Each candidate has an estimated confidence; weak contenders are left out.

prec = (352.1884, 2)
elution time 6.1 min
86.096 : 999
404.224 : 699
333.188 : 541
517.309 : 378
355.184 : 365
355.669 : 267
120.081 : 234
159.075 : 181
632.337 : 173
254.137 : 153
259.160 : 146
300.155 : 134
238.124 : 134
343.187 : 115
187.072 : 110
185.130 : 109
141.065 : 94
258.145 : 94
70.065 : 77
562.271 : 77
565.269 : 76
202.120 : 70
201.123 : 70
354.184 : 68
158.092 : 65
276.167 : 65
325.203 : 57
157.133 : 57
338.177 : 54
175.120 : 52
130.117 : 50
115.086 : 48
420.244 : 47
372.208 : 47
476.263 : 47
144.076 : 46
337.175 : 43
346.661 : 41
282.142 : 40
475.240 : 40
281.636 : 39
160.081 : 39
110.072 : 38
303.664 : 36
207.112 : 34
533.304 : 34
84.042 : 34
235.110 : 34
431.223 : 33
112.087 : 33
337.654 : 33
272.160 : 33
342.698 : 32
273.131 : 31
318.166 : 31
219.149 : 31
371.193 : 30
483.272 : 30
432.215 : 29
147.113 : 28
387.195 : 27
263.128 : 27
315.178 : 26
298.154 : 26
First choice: ADLAGTR - near certain
PTMs: none
Calculated mass: 702.3661 Da
Mass error: -5.4 ppm
Backbone bonds with an ion: 6 of 6
Measured neutral mass: 702.362 Da
Order not shown by the fragments: none
Peaks accounted for: 86.096 = imm. L/I | 112.087 = imm. R-NH3 | 157.133 = LA-CO internal | 158.092 = y1-NH3 | 159.075 = a2 | 160.081 = a2 isotope | 175.120 = y1 | 185.130 = LA internal | 187.072 = b2 | 259.160 = y5++ | 272.160 = a3 | 276.167 = y2 | 282.142 = b3-H2O | 300.155 = b3 | 315.178 = y3-H2O | 333.188 = y3 | 343.187 = precursor-H2O++ | 371.193 = b4 | 387.195 = y4-NH3 | 404.224 = y4 | 517.309 = y5 | 632.337 = y6

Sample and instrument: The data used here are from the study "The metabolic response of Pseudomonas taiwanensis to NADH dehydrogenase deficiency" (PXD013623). Species sampled: Pseudomonas taiwanensis. Experimental condition: strain: VLB120; material: cells. Proteolysis: trypsin. The mass spectrometer was 6550 iFunnel Q-TOF LC/MS.